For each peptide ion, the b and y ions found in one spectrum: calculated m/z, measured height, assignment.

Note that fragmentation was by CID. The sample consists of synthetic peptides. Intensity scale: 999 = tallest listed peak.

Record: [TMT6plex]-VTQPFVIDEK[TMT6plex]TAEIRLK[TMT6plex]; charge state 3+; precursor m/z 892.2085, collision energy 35
329.239	90	b1
376.276	140	y1
379.776	50	y4^2
430.286	70	b2
444.297	20	y5^2
489.360	50	y2
530.340	140	y7^2
558.345	190	b3
645.461	60	y3
655.398	20	b4
708.969	270	y8^2
758.545	300	y4
773.490	999	y9^2
802.466	80	b5
808.477	60	b10^2
831.004	100	y10^2
859.000	210	b11^2
894.519	20	b12^2
901.534	60	b6
937.080	70	y12^2
958.625	200	y6
1010.614	50	y13^2
1014.619	50	b7
1015.582	70	b14^2
1059.672	809	y7
1093.633	70	b15^2
1123.170	70	y15^2
1129.646	320	b8
1150.175	250	b16^2
1173.693	569	y16^2
1258.688	579	b9
1416.930	20	y8
1545.973	40	y9
1661.000	20	y10
1774.084	10	y11
1917.073	10	b13

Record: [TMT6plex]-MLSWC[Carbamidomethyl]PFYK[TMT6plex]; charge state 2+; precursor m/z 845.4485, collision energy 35
361.211	270	b1
376.276	280	y1
472.249	10	y5^2
474.295	270	b2
539.339	170	y2
561.327	330	b3
665.347	20	y8^2
686.407	60	y3
747.406	200	b4
783.460	999	y4
907.437	450	b5
943.491	440	y5
1129.570	230	y6
1151.558	120	b7
1216.602	290	y7
1314.621	90	b8
1329.686	150	y8

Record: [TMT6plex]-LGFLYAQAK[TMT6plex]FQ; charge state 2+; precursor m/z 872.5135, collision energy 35
343.254	80	b1
400.276	110	b2
547.344	260	b3
651.403	110	y3
660.428	300	b4
672.879	10	y9^2
701.390	10	y10^2
722.440	180	y4
725.945	999	b9^2
799.479	789	b10^2
823.492	260	b5
850.498	320	y5
894.529	130	b6
921.536	250	y6
1022.587	170	b7
1084.599	340	y7
1093.624	100	b8
1197.683	170	y8
1344.751	60	y9
1401.773	190	y10
1450.882	10	b9
1597.951	20	b10

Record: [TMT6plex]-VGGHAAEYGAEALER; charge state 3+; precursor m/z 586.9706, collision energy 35
175.119	30	y1
290.674	450	b4^2
304.162	40	y2
326.192	350	b5^2
329.239	20	b1
361.711	290	b6^2
386.260	30	b2
417.246	90	y3
426.232	999	b7^2
443.282	190	b3
454.727	30	y8^2
488.283	150	y4
507.764	430	b8^2
519.249	10	y9^2
536.275	240	b9^2
571.793	200	b10^2
580.340	90	b4
617.325	140	y5
636.315	190	b11^2
651.378	90	b5
658.815	20	y12^2
671.833	110	b12^2
688.362	140	y6
715.837	20	y14^2
722.415	30	b6
728.375	70	b13^2
745.384	599	y7
792.896	70	b14^2
851.457	40	b7
908.447	320	y8
1014.521	10	b8
1037.490	150	y9
1108.527	100	y10
1179.564	20	y11

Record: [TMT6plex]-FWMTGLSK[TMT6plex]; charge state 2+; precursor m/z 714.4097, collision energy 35
376.276	300	y1
377.239	699	b1
433.254	20	y6^2
463.308	500	y2
526.294	10	y7^2
563.318	669	b2
576.392	170	y3
633.413	769	y4
694.358	599	b3
734.461	919	y5
795.406	390	b4
852.428	240	b5
865.501	849	y6
965.512	320	b6
1051.581	999	y7
1052.544	589	b7

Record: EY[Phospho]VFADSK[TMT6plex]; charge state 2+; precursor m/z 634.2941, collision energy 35
373.080	110	b2
376.276	350	y1
398.724	20	y5^2
448.258	40	y6^2
463.308	789	y2
472.148	200	b3
569.773	30	y7^2
578.335	999	y3
619.216	160	b4
649.372	659	y4
690.253	200	b5
796.440	659	y5
805.280	130	b6
892.312	60	b7
895.509	220	y6

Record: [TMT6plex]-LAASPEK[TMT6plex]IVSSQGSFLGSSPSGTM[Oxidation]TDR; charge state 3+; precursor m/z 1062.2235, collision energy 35
414.291	100	b2
485.328	100	b3
572.361	100	b4
578.361	200	b7^2
634.903	300	b8^2
684.437	500	b9^2
727.953	200	b10^2
771.469	100	b11^2
798.456	200	b6
835.498	500	b12^2
864.009	200	b13^2
880.383	300	y8
907.525	400	b14^2
967.415	300	y9
981.059	500	b15^2
1037.601	999	b16^2
1109.628	400	b18^2
1111.468	400	y11
1153.144	200	b19^2
1194.107	100	y21^2
1224.552	200	y12
1307.155	200	y23^2
1350.671	200	y24^2
1371.621	100	y13
1421.708	300	y26^2
1505.776	699	b26^2
1515.674	500	y15

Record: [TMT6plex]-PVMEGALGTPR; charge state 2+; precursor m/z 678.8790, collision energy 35
272.172	190	y2
327.223	95	b1
373.219	48	y3
426.291	666	b2
430.241	143	y4
543.325	238	y5
557.332	761	b3
614.362	761	y6
671.383	999	y7
686.374	666	b4
743.396	333	b5
800.426	523	y8
814.433	951	b6
927.517	666	b7
931.467	904	y9
984.539	428	b8
1030.535	714	y10
1085.586	619	b9
1182.639	380	b10

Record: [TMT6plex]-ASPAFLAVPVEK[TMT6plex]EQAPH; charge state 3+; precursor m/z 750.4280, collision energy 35
253.130	70	y2
324.167	20	y3
388.239	20	b2
469.766	20	y6^2
534.288	20	y7^2
556.329	80	b4
581.268	20	y5
632.348	410	y9^2
681.883	50	y10^2
703.398	280	b5
717.401	50	y11^2
773.943	10	y12^2
816.482	70	b6
835.008	80	b12^2
882.996	10	y14^2
887.519	190	b7
899.529	120	b13^2
931.522	20	y15^2
938.526	30	y6
963.559	270	b14^2
975.038	10	y16^2
986.587	260	b8
999.077	999	b15^2
1047.604	110	b16^2
1067.568	20	y7
1166.637	10	y8
1182.708	10	b10
1263.689	220	y9
1311.751	10	b11

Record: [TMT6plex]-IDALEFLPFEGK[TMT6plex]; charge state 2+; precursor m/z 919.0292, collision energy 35
343.254	100	b1
376.276	40	y1
433.297	110	y2
458.281	999	b2
529.318	50	b3
562.340	40	y3
642.402	50	b4
709.408	30	y4
771.445	110	b5
806.461	440	y5
1031.597	220	b7
1066.613	130	y7
1195.656	40	y8
1275.719	20	b9
1308.740	40	y9
1379.777	939	y10
1404.761	70	b10
1461.783	10	b11
1494.804	140	y11

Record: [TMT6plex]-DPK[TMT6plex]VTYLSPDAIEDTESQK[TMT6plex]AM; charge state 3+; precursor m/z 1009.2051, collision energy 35
345.197	170	b1
400.258	10	b3^2
449.792	40	b4^2
500.316	110	b5^2
578.353	120	y3
581.847	240	b6^2
638.389	380	b7^2
681.905	649	b8^2
690.848	10	y10^2
706.412	60	y4
730.432	30	b9^2
787.945	999	b10^2
793.444	310	y5
799.508	30	b3
823.464	619	b11^2
832.406	90	y13^2
875.922	20	y14^2
880.006	320	b12^2
898.576	40	b4
922.487	110	y6
932.464	50	y15^2
944.527	310	b13^2
1023.534	310	y7
1052.564	50	b15^2
1064.520	10	y17^2
1117.086	280	b16^2
1138.561	300	y8
1160.602	70	b17^2
1162.687	70	b6
1224.631	100	b18^2
1267.604	380	y9
1275.771	180	b7
1341.209	450	y20^2
1362.803	200	b8
1380.688	140	y10
1438.778	10	b20^2
1451.725	190	y11
1566.752	60	y12
1574.883	30	b10
1645.920	30	b11
1663.805	210	y13
1750.837	80	y14
1759.004	10	b12
1863.921	20	y15

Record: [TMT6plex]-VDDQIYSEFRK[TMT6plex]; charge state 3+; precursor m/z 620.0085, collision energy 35
329.239	70	b1
340.226	519	y3^2
376.276	170	y1
404.748	10	y4^2
444.266	200	b2
448.264	20	y5^2
529.795	70	y6^2
532.377	10	y2
559.292	529	b3
586.337	30	y7^2
650.367	999	y8^2
679.445	20	y3
687.351	190	b4
707.880	460	y9^2
741.875	80	b10^2
765.393	240	y10^2
800.435	210	b5
895.520	30	y5
963.498	50	b6
1050.531	20	b7
1058.583	20	y6
1179.573	130	b8

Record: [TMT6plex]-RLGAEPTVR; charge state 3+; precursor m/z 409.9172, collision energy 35
175.119	280	y1
193.639	110	b1^2
236.648	140	y4^2
250.181	20	b2^2
274.187	40	y2
278.692	40	b3^2
301.169	20	y5^2
314.211	110	b4^2
336.687	20	y6^2
365.198	150	y7^2
375.235	130	y3
378.732	999	b5^2
386.271	50	b1
421.740	20	y8^2
427.258	90	b6^2
472.288	829	y4
477.782	370	b7^2
499.355	20	b2
527.316	350	b8^2
556.377	10	b3
601.330	50	y5
627.414	20	b4
672.367	20	y6
729.389	40	y7
756.457	40	b5
842.473	30	y8
954.557	30	b7